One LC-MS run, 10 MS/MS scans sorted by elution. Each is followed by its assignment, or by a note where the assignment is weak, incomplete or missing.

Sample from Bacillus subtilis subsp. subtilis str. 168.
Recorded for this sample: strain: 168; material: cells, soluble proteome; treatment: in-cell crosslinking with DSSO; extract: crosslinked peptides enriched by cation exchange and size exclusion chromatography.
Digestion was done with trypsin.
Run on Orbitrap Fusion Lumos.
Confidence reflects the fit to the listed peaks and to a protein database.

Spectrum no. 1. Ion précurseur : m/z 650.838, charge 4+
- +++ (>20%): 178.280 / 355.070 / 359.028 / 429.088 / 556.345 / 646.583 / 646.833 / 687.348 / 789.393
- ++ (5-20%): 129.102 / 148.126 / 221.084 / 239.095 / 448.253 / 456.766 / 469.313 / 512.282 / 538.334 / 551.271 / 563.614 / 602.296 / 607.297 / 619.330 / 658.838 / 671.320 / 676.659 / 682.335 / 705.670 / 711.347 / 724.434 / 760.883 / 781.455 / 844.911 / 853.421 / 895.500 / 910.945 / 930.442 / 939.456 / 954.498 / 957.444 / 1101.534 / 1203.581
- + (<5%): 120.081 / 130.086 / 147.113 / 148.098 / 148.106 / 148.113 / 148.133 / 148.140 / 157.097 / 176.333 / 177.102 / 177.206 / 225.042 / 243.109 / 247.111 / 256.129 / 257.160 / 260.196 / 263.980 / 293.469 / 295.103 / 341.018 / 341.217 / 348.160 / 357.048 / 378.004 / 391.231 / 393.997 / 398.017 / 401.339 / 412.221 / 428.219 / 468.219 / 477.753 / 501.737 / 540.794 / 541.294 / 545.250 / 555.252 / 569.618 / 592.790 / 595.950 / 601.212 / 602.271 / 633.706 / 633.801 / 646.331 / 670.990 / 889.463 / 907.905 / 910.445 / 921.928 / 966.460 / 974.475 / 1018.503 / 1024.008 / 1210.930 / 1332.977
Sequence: KQLVSPAGNQGFGLNAEEENKEIK, very high
Molecular formula: C112H182N32O39; Cleavages seen: 16 of 23; Protein match: Aconitate hydratase A (citB, P09339)
Identified fragments: 147.11 y(1), 260.20 y(2), 889.46 y(7), 1018.50 y(8), 1203.58 y(10), 602.30 y(10)++, 658.84 y(11)++, 687.35 y(12)++, 760.88 y(13)++, 789.39 y(14)++, 853.42 y(15)++, 910.45 y(16)++, 607.30 y(16)+++, 974.48 y(18)++, 682.34 y(19)+++, 711.35 y(20)+++, 257.16 b(2), 469.31 b(4), 556.35 b(5), 724.43 b(7), 781.46 b(8), 391.23 b(8)++, 895.50 b(9), 448.25 b(9)++, 512.28 b(10)++, 540.79 b(11)++, 129.10 y(1)-H2O, 130.09 y(1)-NH3, 844.91 y(15)-NH3++, 930.44 y(17)-NH3++, 120.08 b(2)-H2O++, 538.33 b(5)-H2O, 646.33 p-H2O++++, 646.58 p-NH3++++, 243.11 internal NQ, 256.13 internal SPA, 341.22 internal QLV, 468.22 internal PAGNQ, 541.29 b(11)++ iso1, 646.83 p-NH3++++ iso1, 910.95 y(16)++ iso1

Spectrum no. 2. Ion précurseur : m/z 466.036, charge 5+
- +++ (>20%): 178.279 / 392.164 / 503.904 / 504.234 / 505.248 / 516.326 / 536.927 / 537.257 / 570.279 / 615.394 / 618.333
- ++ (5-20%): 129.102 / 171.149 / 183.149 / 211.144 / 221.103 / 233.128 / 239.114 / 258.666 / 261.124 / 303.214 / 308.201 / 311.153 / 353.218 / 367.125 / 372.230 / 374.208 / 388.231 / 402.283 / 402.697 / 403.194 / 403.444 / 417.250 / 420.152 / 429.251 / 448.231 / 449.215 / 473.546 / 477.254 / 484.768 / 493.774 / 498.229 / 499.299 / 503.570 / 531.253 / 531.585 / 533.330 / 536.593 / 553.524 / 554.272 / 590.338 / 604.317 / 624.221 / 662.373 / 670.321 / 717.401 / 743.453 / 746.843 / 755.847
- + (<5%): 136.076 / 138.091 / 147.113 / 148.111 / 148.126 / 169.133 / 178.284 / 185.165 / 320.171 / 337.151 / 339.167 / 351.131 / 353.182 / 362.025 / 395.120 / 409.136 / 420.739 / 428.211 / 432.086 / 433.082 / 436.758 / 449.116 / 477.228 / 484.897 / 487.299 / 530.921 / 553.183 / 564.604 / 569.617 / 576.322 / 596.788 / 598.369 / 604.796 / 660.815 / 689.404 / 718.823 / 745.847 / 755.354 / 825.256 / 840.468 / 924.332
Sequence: unassigned

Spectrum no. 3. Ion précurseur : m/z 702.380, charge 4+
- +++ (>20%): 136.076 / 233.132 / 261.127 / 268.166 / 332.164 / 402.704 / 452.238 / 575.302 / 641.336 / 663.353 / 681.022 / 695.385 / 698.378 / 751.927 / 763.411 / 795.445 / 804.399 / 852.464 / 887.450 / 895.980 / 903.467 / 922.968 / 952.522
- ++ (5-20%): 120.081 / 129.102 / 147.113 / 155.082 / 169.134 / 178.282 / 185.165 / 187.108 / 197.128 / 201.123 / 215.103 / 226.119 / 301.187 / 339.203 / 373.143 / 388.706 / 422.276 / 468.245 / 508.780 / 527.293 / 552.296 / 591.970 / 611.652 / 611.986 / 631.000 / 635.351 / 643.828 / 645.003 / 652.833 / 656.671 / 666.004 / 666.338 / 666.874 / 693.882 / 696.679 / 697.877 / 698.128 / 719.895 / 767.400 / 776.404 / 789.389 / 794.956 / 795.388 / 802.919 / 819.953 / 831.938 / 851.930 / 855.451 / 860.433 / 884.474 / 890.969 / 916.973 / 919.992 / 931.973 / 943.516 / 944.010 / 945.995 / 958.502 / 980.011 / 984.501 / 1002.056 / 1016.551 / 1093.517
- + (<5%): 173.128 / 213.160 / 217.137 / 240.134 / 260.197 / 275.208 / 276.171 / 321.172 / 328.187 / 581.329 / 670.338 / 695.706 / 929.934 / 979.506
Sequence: RQELNYVLSNSLGFGGHNATLIFKK, very high
Molecular formula: C127H200N36O36; Cleavages seen: 14 of 24; Protein match: 3-oxoacyl-[acyl-carrier-protein] synthase 2 (fabF, O34340)
Identified fragments: 147.11 y(1), 275.21 y(2), 422.28 y(3), 666.87 y(12)++, 695.39 y(13)++, 751.93 y(14)++, 795.45 y(15)++, 852.46 y(16)++, 895.98 y(17)++, 952.52 y(18)++, 635.35 y(18)+++, 1002.06 y(19)++, 663.35 y(24)++++, 527.29 b(4), 641.34 b(5), 321.17 b(5)++, 804.40 b(6), 402.70 b(6)++, 903.47 b(7), 452.24 b(7)++, 1016.55 b(8), 508.78 b(8)++, 552.30 b(9)++, 652.83 b(11)++, 129.10 y(1)-H2O, 943.52 y(18)-H2O++, 944.01 y(18)-NH3++, 643.83 b(11)-H2O++, 776.40 a(6), 697.88 p-H2O++++, 698.13 p-NH3++++, 173.13 internal LS-CO, 185.17 internal VL-CO, 201.12 internal LS, 213.16 internal VL, 276.17 internal FK, 120.08 F immonium, 136.08 Y immonium, 698.38 p-NH3++++ iso1

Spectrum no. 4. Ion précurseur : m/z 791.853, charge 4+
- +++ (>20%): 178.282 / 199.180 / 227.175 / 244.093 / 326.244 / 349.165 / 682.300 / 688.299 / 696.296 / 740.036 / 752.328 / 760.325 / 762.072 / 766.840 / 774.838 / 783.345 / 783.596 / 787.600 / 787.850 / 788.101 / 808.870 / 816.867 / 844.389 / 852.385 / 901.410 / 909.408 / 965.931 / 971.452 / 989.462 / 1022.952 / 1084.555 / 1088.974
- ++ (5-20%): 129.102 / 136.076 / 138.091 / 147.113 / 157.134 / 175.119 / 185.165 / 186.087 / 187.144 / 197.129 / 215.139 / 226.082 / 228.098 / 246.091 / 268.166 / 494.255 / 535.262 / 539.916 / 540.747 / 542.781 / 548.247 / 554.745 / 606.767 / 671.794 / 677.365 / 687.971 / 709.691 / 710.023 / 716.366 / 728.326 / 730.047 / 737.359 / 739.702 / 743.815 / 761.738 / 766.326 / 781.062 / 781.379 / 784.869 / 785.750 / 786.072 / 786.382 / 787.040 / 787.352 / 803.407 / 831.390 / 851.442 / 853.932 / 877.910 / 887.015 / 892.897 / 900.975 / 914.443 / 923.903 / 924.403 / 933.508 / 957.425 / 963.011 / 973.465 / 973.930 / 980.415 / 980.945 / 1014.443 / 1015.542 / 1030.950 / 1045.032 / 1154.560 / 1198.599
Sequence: ILVM[+15.9949]NEDGTMNENALQYQGMDRFEC[+71.0371]R, high
Protein match: Valine--tRNA ligase (valS, Q05873)
Identified fragments: 175.12 y(1), 349.17 y(2), 781.38 y(5), 606.77 y(9)++, 688.30 y(10)++, 752.33 y(11)++, 808.87 y(12)++, 844.39 y(13)++, 901.41 y(14)++, 965.93 y(15)++, 1022.95 y(16)++, 682.30 y(16)+++, 227.18 b(2), 326.24 b(3), 716.37 b(6), 831.39 b(7), 989.46 b(9), 743.82 y(11)-NH3++, 892.90 y(14)-NH3++, 957.43 y(15)-NH3++, 1014.44 y(16)-NH3++, 971.45 b(9)-H2O, 199.18 a(2), 787.35 p-H2O++++, 787.60 p-NH3++++, 186.09 internal NA, 226.08 internal NE-H2O, 244.09 internal NE, 246.09 internal MN, 548.25 internal DRFE, 136.08 Y immonium, 787.85 p-NH3++++ iso1, 788.10 p-NH3++++ iso2

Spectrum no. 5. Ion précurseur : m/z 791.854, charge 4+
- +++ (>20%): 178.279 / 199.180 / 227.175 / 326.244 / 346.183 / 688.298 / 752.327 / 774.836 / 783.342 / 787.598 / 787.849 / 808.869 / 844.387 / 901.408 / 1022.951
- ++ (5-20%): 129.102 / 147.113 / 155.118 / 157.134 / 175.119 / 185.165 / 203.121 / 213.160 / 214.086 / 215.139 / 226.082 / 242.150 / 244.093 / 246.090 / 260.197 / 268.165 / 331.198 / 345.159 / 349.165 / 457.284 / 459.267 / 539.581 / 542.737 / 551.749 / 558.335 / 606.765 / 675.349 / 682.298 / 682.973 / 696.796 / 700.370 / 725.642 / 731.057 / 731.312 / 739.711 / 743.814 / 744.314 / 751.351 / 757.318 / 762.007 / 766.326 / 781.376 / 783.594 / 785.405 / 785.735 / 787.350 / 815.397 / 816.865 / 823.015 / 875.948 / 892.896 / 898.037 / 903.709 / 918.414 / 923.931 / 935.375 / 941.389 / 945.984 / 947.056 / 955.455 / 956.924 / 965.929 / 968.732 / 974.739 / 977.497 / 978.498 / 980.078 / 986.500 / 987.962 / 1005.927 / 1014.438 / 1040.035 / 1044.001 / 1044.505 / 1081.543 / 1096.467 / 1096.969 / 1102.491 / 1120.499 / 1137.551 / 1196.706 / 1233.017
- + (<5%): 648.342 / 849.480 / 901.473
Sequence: ILVMNEDGTM[+15.9949]NENALQYQGMDRFEC[+71.0371]R, high
Protein match: Valine--tRNA ligase (valS, Q05873)
Identified fragments: 175.12 y(1), 349.17 y(2), 781.38 y(5), 542.74 y(8)++, 606.77 y(9)++, 688.30 y(10)++, 752.33 y(11)++, 808.87 y(12)++, 539.58 y(12)+++, 844.39 y(13)++, 901.41 y(14)++, 965.93 y(15)++, 1022.95 y(16)++, 682.30 y(16)+++, 1096.47 y(17)++, 731.31 y(17)+++, 1233.02 y(20)++, 947.06 y(23)+++, 980.08 y(24)+++, 227.18 b(2), 326.24 b(3), 457.28 b(4), 700.37 b(6), 815.40 b(7), 1120.50 b(10), 743.81 y(11)-NH3++, 892.90 y(14)-NH3++, 956.92 y(15)-H2O++, 1014.44 y(16)-NH3++, 955.46 b(9)-H2O, 1102.49 b(10)-H2O, 199.18 a(2), 787.35 p-H2O++++, 787.60 p-NH3++++, 185.17 internal LV-CO, 213.16 internal LV, 226.08 internal NE-H2O, 242.15 internal LQ, 244.09 internal NE, 246.09 internal MN, 345.16 internal VMN, 744.31 y(11)-NH3++ iso1, 787.85 p-NH3++++ iso1, 1096.97 y(17)++ iso1

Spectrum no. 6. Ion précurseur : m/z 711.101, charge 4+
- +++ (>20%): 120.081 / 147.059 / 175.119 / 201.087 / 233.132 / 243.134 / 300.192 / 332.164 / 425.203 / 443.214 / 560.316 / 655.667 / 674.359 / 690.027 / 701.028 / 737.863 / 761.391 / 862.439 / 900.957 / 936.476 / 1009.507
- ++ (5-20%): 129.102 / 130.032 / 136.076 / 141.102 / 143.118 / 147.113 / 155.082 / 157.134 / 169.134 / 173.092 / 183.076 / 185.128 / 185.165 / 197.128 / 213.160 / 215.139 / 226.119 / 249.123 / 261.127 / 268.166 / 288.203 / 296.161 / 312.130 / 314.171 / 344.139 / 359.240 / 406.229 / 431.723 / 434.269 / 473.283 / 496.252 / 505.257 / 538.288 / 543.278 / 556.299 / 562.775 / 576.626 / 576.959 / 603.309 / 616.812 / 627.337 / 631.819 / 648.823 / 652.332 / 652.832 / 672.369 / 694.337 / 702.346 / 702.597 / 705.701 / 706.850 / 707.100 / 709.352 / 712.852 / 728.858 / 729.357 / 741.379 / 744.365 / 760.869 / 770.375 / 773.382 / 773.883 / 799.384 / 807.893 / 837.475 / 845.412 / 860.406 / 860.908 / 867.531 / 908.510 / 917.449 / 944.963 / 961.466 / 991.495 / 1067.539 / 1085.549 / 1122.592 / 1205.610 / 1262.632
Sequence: EAIEIANKSEFANGAC[+71.0371]LFTSNSNAIR, high
Protein match: Malonate-semialdehyde dehydrogenase (iolA, P42412)
Identified fragments: 175.12 y(1), 288.20 y(2), 359.24 y(3), 473.28 y(4), 560.32 y(5), 674.36 y(6), 761.39 y(7), 862.44 y(8), 431.72 y(8)++, 1009.51 y(9), 505.26 y(9)++, 1122.59 y(10), 648.82 y(11)++, 712.85 y(13)++, 201.09 b(2), 314.17 b(3), 443.21 b(4), 556.30 b(5), 627.34 b(6), 741.38 b(7), 1085.55 b(10), 543.28 b(10)++, 616.81 b(11)++, 652.33 b(12)++, 709.35 b(13)++, 737.86 b(14)++, 773.38 b(15)++, 860.41 b(16)++, 744.37 y(7)-NH3, 845.41 y(8)-NH3, 991.50 y(9)-H2O, 496.25 y(9)-H2O++, 760.87 y(14)-H2O++, 183.08 b(2)-H2O, 296.16 b(3)-H2O, 425.20 b(4)-H2O, 538.29 b(5)-H2O, 1067.54 b(10)-H2O, 728.86 b(14)-H2O++, 173.09 a(2), 706.85 p-NH3++++, 157.13 internal AI-CO, 185.13 internal AI, 215.14 internal IE-CO, 243.13 internal IE, 249.12 internal FT, 120.08 F immonium, 652.83 b(12)++ iso1, 707.10 p-NH3++++ iso1, 729.36 b(14)-H2O++ iso1, 773.88 b(15)++ iso1, 860.91 b(16)++ iso1

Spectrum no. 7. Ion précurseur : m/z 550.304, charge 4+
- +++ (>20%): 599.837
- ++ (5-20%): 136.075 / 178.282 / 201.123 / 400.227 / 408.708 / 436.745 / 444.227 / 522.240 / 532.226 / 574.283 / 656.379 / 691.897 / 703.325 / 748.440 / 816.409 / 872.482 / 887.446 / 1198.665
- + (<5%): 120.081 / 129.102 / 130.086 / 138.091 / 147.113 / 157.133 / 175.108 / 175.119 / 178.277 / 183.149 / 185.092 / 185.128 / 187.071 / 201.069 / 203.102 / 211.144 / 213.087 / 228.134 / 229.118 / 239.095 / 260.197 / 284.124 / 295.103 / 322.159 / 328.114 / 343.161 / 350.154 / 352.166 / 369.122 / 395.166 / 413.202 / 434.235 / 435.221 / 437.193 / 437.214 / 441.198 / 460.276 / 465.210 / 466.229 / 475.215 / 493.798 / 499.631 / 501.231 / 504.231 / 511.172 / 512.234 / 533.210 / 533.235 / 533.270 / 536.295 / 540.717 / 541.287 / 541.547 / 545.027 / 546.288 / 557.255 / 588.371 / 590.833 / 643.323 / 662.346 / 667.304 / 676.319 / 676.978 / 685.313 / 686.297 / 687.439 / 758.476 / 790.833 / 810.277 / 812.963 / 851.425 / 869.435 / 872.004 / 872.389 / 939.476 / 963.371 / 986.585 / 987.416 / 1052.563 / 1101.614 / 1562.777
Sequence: TTTGNVELAIPDDLAVKAELK, very high
Molecular formula: C96H164N24O34; Cleavages seen: 15 of 20; Protein match: Uncharacterized protein YvlB (yvlB, O34628)
Identified fragments: 147.11 y(1), 260.20 y(2), 460.28 y(4), 588.37 y(5), 687.44 y(6), 758.48 y(7), 986.59 y(9), 493.80 y(9)++, 1101.61 y(10), 1198.67 y(11), 599.84 y(11)++, 400.23 y(11)+++, 656.38 y(12)++, 691.90 y(13)++, 748.44 y(14)++, 812.96 y(15)++, 203.10 b(2), 475.22 b(5), 574.28 b(6), 703.33 b(7), 816.41 b(8), 887.45 b(9), 129.10 y(1)-H2O, 130.09 y(1)-NH3, 590.83 y(11)-H2O++, 185.09 b(2)-H2O, 343.16 b(4)-H2O, 557.26 b(6)-NH3, 685.31 b(7)-H2O, 686.30 b(7)-NH3, 869.44 b(9)-H2O, 175.11 a(2), 546.29 a(6), 157.13 internal LA-CO, 183.15 internal IP-CO, 185.13 internal LA, 201.12 internal VE-CO, 211.14 internal IP, 213.09 internal PD, 229.12 internal VE, 328.11 internal PDD, 441.20 internal IPDD, 512.23 internal PDDLA

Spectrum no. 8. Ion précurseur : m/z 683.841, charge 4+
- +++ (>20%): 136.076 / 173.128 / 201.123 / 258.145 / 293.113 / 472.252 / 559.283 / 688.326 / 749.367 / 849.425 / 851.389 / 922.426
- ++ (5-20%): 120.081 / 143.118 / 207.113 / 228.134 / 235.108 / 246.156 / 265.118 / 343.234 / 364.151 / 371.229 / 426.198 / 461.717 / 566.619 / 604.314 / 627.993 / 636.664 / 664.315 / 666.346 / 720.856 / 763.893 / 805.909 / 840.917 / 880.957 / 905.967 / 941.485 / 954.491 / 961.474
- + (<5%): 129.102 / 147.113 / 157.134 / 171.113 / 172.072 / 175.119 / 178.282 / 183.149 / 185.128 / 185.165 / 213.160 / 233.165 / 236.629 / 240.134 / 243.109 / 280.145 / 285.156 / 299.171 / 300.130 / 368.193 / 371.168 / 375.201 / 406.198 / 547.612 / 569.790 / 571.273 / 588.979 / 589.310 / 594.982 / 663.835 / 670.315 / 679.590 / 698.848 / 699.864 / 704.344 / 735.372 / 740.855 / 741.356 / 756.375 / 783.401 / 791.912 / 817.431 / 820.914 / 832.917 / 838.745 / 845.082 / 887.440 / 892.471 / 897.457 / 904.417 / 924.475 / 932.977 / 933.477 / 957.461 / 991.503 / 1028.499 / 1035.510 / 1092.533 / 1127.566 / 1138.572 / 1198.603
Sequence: SIGLGAMNLHGYLAQNGIAYESPEAR, very high
Molecular formula: C119H186N34O38S; Cleavages seen: 15 of 25; Protein match: Ribonucleoside-diphosphate reductase subunit alpha (nrdE, P50620)
Identified fragments: 175.12 y(1), 246.16 y(2), 375.20 y(3), 472.25 y(4), 236.63 y(4)++, 559.28 y(5), 280.15 y(5)++, 688.33 y(6), 851.39 y(7), 426.20 y(7)++, 922.43 y(8), 461.72 y(8)++, 1035.51 y(9), 1092.53 y(10), 201.12 b(2), 258.15 b(3), 371.23 b(4), 699.86 b(14)++, 763.89 b(15)++, 820.91 b(16)++, 849.43 b(17)++, 905.97 b(18)++, 941.49 b(19)++, 670.32 y(6)-H2O, 904.42 y(8)-H2O, 240.13 b(3)-H2O, 840.92 b(17)-NH3++, 897.46 b(18)-NH3++, 932.98 b(19)-NH3++, 173.13 a(2), 343.23 a(4), 679.59 p-NH3++++, 143.12 internal IG-CO, 157.13 internal LA-CO, 171.11 internal IG, 172.07 internal NG, 185.13 internal LA, 207.11 internal AY-CO, 228.13 internal NL, 235.11 internal AY, 243.11 internal QN, 265.12 internal YE-CO, 285.16 internal NGI, 293.11 internal YE, 299.17 internal GLGA, 300.13 internal QNG, 364.15 internal AYE, 371.17 internal AQNG, 136.08 Y immonium, 933.48 b(19)-NH3++ iso1

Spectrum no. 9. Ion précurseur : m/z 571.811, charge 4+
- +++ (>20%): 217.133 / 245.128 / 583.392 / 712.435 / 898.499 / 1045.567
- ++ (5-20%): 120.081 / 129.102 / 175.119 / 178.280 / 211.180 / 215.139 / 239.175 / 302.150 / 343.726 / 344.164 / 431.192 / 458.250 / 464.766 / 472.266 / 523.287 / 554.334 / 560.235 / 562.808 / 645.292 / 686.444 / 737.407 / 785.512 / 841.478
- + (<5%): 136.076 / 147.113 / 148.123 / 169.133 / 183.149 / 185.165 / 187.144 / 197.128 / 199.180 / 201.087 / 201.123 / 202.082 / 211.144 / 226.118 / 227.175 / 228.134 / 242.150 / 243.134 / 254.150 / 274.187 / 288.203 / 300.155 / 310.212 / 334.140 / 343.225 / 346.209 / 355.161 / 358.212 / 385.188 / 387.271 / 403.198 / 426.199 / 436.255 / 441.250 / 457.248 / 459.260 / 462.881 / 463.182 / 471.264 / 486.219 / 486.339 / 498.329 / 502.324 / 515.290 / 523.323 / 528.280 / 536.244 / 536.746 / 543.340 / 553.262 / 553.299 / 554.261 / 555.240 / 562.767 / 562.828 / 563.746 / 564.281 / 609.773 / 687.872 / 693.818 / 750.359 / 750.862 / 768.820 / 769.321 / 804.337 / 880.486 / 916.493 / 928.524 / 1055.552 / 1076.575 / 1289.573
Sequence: SNNYKPEQAEGAPLVIAEILK, high
Molecular formula: C102H166N26O33; Cleavages seen: 9 of 20; Protein match: Uncharacterized protein YpgR (ypgR, P54169)
Identified fragments: 147.11 y(1), 187.14 y(3)++, 502.32 y(4), 686.44 y(6), 343.73 y(6)++, 785.51 y(7), 498.33 y(9)++, 202.08 b(2), 609.77 b(11)++, 1289.57 b(12), 645.29 b(12)++, 693.82 b(13)++, 750.36 b(14)++, 129.10 y(1)-H2O, 136.08 Y immonium, 750.86 b(14)++ iso1

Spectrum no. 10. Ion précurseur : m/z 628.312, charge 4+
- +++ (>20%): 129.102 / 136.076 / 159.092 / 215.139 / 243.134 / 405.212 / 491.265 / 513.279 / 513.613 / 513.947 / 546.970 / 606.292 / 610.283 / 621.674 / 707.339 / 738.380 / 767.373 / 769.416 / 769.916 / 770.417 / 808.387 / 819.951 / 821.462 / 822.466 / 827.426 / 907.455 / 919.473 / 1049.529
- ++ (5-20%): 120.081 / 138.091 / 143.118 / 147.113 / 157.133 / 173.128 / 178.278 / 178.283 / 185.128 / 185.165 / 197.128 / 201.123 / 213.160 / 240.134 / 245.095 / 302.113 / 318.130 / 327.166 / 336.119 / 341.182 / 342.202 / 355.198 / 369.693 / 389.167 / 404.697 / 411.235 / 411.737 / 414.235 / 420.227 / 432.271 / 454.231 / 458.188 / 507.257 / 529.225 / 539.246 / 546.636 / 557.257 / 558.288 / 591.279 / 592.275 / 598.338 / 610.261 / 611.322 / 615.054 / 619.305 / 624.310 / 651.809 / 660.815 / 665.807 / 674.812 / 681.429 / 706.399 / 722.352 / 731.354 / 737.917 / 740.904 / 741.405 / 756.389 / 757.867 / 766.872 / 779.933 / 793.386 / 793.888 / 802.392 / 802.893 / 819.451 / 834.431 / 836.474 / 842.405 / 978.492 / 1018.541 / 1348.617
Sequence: KGEVSGPTAWDGYIAAVTTDAC[+71.0371]VK, high
Protein match: Inositol 2-dehydrogenase/D-chiro-inositol 3-dehydrogenase (iolG, P26935)
Identified fragments: 147.11 y(1), 420.23 y(3), 491.27 y(4), 606.29 y(5), 707.34 y(6), 808.39 y(7), 404.70 y(7)++, 907.46 y(8), 454.23 y(8)++, 978.49 y(9), 1049.53 y(10), 842.41 y(15)++, 414.24 b(4), 558.29 b(6), 756.39 b(8), 827.43 b(9), 507.26 b(10)++, 1348.62 b(13), 674.81 b(13)++, 731.35 b(14)++, 766.87 b(15)++, 802.39 b(16)++, 129.10 y(1)-H2O, 738.38 b(8)-H2O, 369.69 b(8)-H2O++, 405.21 b(9)-H2O++, 665.81 b(13)-H2O++, 722.35 b(14)-H2O++, 757.87 b(15)-H2O++, 793.39 b(16)-H2O++, 318.13 internal TTD, 327.17 internal GPTA, 336.12 internal DGY, 341.18 internal VSGP, 389.17 internal TTDA, 136.08 Y immonium, 159.09 W immonium, 767.37 b(15)++ iso1, 793.89 b(16)-H2O++ iso1, 802.89 b(16)++ iso1